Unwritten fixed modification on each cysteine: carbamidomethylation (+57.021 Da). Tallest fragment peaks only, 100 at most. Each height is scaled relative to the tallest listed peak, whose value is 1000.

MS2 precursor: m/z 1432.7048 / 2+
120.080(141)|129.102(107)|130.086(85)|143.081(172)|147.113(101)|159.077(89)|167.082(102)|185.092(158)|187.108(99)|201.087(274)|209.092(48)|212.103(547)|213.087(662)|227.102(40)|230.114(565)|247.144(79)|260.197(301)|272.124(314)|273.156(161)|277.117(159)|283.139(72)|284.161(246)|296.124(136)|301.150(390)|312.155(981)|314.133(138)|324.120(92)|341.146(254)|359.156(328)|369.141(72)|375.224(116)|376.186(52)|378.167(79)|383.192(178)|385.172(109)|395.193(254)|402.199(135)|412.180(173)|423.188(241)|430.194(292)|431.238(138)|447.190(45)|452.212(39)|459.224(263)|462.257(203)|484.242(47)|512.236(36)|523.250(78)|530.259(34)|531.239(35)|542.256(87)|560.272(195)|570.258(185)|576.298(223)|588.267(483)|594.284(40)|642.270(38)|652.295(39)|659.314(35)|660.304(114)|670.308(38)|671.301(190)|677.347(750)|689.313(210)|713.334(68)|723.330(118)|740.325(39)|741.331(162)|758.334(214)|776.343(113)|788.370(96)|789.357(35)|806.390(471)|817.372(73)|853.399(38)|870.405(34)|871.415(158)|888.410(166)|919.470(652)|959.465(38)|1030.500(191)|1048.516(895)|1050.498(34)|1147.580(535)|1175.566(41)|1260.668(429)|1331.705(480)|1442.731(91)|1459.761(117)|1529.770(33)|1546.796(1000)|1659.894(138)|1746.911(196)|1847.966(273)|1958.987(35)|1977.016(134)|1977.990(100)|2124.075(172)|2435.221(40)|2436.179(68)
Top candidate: ASAAEPDVFETSISQALVELETNSDLK
Estimated confidence: 0.99
Molecular formula: C123H198N30O48; Calculated mass: 2863.3975 Da; Mass error: -0.8 ppm; Backbone bonds with an ion: 24 of 26; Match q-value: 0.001; Observed mass: 2863.395 Da; Order taken from the database: A1-S2, P6-D7
Fragment ions:
| m/z | ion |
|---|---|
| 120.080 | immonium F |
| 129.102 | y1-H2O |
| 130.086 | y1-NH3 |
| 143.081 | int AA |
| 147.113 | y1 |
| 159.077 | b2 |
| 185.092 | int PD-CO |
| 201.087 | int AE |
| 209.092 | int EP-H2O |
| 212.103 | b3-H2O |
| 213.087 | int PD |
| 227.102 | int EP |
| 230.114 | b3 |
| 247.144 | int VF |
| 260.197 | y2 |
| 272.124 | int AAE |
| 273.156 | a4 |
| 277.117 | int FE |
| 283.139 | b4-H2O |
| 301.150 | b4 |
| 312.155 | int PDV |
| 359.156 | int SAAE |
| 375.224 | y3 |
| 376.186 | int VFE |
| 378.167 | int FET |
| 402.199 | a5 |
| 412.180 | b5-H2O |
| 430.194 | b5 |
| 459.224 | int PDVF |
| 462.257 | y4 |
| 576.298 | y5 |
| 588.267 | int PDVFE |
| 642.270 | b7 |
| 677.347 | y6 |
| 689.313 | int PDVFET |
| 723.330 | b8-H2O |
| 788.370 | y7-H2O |
| 789.357 | y7-NH3 |
| 806.390 | y7 |
| 870.405 | b9-H2O |
| 888.410 | b9 |
| 919.470 | y8 |
| 1030.500 | y9-H2O |
| 1048.516 | y9 |
| 1147.580 | y10 |
| 1260.668 | y11 |
| 1331.705 | y12 |
| 1442.731 | y13-NH3 |
| 1459.761 | y13 |
| 1529.770 | y14-NH3 |
| 1546.796 | y14 |
| 1659.894 | y15 |
| 1746.911 | y16 |
| 1847.966 | y17 |
| 1958.987 | y18-H2O |
| 1977.016 | y18 |
| 2124.075 | y19 |
| 2435.221 | y22 |

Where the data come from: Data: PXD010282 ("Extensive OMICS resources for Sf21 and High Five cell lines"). Species listed for the study: Spodoptera frugiperda and Trichoplusia ni. Recorded for this sample: strain: Sf21; material: cells; extract: tryptic peptides, high pH reversed-phase prefractionated; method: MaxQuant Andromeda peak list, HCD FTMS. Peptides were generated by digestion with trypsin. The software merged each recognised isotope cluster into one peak at charge 1.